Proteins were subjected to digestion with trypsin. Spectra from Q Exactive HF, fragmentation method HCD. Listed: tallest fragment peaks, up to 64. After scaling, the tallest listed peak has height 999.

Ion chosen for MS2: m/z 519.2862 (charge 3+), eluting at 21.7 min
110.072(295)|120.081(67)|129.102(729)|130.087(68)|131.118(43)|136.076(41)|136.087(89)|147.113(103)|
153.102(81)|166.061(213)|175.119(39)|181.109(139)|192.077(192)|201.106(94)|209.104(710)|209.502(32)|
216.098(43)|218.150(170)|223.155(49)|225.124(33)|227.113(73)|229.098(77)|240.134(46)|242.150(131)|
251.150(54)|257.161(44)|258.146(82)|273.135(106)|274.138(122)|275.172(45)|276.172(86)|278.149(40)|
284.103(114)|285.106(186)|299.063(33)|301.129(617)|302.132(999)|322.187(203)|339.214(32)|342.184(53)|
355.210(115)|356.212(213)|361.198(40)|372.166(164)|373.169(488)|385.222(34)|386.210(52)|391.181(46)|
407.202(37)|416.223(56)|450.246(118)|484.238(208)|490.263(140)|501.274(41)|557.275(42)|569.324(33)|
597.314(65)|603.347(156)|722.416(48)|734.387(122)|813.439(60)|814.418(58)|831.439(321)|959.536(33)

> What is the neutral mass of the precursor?
Applying (m/z − 1.00728) × 3 yields 1554.837 Da.

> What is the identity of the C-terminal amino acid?
Lysine, written K.

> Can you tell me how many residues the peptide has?
13 amino acid residues.

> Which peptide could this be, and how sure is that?
* AHIQFKPMLSQQK (99%)

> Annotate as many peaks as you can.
{"110.072": "imm. H", "120.081": "imm. F", "129.102": "y1-H2O+", "130.087": "y1-NH3+", "147.113": "y1+", "181.109": "a2+", "209.104": "b2+", "257.161": "y2-H2O+", "258.146": "y2-NH3+", "275.172": "y2+", "322.187": "b3+", "342.184": "int PML", "385.222": "y3-H2O+", "416.223": "y7++", "450.246": "b4+", "490.263": "y4+", "557.275": "int PMLSQ", "569.324": "a5+", "597.314": "b5+", "603.347": "y5+", "734.387": "y6+", "814.418": "y7-NH3+", "831.439": "y7+", "959.536": "y8+"}

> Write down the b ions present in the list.
b2, b3, b4 and b5.